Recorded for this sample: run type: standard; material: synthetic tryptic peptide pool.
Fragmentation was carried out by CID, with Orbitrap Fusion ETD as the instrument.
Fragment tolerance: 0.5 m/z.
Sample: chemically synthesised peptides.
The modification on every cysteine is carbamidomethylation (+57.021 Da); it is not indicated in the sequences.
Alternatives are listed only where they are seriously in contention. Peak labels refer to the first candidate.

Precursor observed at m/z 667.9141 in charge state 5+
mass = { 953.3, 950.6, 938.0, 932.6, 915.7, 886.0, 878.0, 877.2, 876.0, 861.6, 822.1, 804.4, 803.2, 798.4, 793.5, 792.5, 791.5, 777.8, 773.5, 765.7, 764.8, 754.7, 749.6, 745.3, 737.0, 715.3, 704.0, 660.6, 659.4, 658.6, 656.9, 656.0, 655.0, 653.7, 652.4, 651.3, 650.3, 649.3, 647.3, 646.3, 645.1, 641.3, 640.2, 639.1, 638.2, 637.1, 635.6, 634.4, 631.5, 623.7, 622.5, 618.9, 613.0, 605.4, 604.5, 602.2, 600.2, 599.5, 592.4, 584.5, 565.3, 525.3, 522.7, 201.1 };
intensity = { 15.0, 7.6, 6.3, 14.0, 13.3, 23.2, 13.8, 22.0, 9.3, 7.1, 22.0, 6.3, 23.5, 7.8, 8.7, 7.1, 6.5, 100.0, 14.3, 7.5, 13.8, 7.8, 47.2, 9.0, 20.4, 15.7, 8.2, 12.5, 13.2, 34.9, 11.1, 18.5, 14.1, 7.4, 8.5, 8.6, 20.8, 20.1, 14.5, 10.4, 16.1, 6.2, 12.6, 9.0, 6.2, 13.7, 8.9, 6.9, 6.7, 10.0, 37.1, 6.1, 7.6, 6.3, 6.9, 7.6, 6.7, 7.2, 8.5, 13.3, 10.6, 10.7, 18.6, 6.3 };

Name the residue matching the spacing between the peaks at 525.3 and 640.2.
That is a gap of 114.9, so it matches aspartate (D) (residue mass 115.0).

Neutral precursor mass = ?
The value is 3334.534 Da, the product of (m/z − 1.00728) and 5.

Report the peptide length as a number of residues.
Peptide length = 29 residues.

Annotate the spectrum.
y4 at 525.3, y5 at 640.2, y6 at 777.8, y12^2 at 737.0, y13^2 at 793.5, y14^2 at 822.1, y15^2 at 886.0, y16^2 at 950.6, y20^3 at 764.8, y21^3 at 803.2, y24^3 at 915.7, y25^3 at 953.3, b5 at 592.4, b7 at 792.5, b16^2 at 876.0, b16^3 at 584.5, b17^2 at 932.6, a2 at 201.1, b9^2 or b14^3 at 522.7, y5+i at 641.3

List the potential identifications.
{"DILHLAEHDGTHPEQGLYTCAAEHDLHQK": 0.99}

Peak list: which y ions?
y4, y5, y6, y12, y13, y14, y15, y16, y20, y21, y24 and y25.

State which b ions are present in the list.
b5, b7, b16 and b17.